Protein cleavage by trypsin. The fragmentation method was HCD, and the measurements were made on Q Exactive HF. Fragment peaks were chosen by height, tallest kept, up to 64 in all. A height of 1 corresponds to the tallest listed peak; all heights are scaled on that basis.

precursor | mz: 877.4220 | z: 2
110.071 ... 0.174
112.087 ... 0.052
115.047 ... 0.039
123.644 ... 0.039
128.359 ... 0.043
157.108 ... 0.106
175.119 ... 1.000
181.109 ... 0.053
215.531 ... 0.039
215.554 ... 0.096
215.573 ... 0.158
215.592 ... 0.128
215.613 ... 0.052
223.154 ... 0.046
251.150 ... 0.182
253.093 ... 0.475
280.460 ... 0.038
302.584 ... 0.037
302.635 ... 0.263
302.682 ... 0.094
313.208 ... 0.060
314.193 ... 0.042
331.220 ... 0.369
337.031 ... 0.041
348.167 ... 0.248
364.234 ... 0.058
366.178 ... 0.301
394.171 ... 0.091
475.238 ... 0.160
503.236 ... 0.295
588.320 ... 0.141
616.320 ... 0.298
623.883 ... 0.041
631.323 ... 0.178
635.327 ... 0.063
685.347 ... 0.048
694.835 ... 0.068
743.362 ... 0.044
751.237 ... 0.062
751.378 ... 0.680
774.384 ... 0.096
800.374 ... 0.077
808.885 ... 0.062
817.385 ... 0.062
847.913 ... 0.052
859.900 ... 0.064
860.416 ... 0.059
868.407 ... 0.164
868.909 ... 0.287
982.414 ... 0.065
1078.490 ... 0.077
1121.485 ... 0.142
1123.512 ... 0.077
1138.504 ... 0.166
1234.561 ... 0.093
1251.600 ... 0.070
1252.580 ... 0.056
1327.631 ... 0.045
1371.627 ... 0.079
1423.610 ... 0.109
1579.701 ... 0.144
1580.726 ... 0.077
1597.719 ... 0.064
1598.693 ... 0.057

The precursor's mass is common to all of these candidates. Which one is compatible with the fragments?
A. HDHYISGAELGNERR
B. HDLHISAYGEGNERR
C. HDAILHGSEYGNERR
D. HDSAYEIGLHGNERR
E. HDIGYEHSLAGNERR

B, that is, HDLHISAYGEGNERR.

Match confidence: 99%
Assigned peaks: imm. H (110.071), imm. R-NH3 (112.087), y1-H2O (157.108), y1 (175.119), int. LH-CO (223.154), int. LH (251.150), b2 (253.093), y2-H2O (313.208), y2-NH3 (314.193), y2 (331.220), b3-H2O (348.167), int. LHI (364.234), b3 (366.178), a4 (475.238), b4 (503.236), a5 (588.320), b5 (616.320), y5 (631.323), b6-H2O (685.347), y12^2+ (694.835), y13^2+ (751.378), b7 (774.384), y7-NH3 (800.374), y14^2+ (808.885), y7 (817.385), parent-H2O^2+ (868.407), parent-NH3^2+ (868.909), y10-NH3 (1121.485), b10 (1123.512), y10 (1138.504), y11-NH3 (1234.561), y11 (1251.600), y12-NH3 (1371.627), b13 (1423.610), b14 (1579.701)